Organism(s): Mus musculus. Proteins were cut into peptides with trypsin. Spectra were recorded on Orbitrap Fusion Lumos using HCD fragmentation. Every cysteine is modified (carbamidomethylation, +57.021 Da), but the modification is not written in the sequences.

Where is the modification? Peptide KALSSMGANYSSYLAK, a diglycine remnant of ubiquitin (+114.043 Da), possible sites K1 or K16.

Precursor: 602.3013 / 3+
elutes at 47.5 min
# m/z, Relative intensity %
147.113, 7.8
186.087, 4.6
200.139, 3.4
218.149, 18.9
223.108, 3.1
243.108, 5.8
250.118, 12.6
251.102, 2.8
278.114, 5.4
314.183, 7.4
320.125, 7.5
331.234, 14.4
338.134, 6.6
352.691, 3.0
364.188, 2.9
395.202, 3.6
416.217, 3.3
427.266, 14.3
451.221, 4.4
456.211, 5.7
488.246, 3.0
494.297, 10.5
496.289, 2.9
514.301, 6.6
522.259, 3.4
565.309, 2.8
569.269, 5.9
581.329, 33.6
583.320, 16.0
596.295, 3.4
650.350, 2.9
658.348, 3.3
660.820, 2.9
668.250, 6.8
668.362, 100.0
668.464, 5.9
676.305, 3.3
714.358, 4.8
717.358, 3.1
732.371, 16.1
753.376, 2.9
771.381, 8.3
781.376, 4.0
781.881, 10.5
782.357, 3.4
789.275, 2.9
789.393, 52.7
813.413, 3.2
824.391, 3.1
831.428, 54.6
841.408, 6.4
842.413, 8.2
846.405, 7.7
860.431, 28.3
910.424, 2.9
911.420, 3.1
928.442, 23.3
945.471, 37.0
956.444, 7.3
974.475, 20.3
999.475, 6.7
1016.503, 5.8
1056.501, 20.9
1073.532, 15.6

The site is K1: K[GG]ALSSMGANYSSYLAK. Localization to K1 is in line with y6 at 668.362, b7 at 789.393 and y7 at 831.428; localization to K16 is not.

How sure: almost certain
Peak assignments: 668.362 -> y6; 831.428 -> y7; 789.393 -> b7; 945.471 -> y8; 581.329 -> y5; 860.431 -> b8; 928.442 -> y8-NH3; 1056.501 -> y10-NH3; 974.475 -> b9; 218.149 -> y2; 732.371 -> b6; 583.320 -> b5-H2O; 1073.532 -> y10; 331.234 -> y3; 427.266 -> b3; 250.118 -> internal NY-CO; 494.297 -> y4; 781.881 -> y15++; 771.381 -> b7-H2O; 842.413 -> b8-H2O; 147.113 -> y1; 320.125 -> internal YSS-H2O; 314.183 -> b2; 999.475 -> y9-NH3; 338.134 -> internal YSS; 514.301 -> b4; 569.269 -> b10++; 1016.503 -> y9; 243.108 -> internal GAN; 278.114 -> internal NY; 714.358 -> b6-H2O; 186.087 -> internal AN; 451.221 -> internal SSYL; 395.202 -> b7++; 596.295 -> parent-H2O+++; 200.139 -> y2-H2O; 416.217 -> y7++; 813.413 -> y7-H2O; 223.108 -> internal YS-CO; 364.188 -> internal SYL; 496.289 -> b4-H2O; 650.350 -> y6-H2O; 251.102 -> internal YS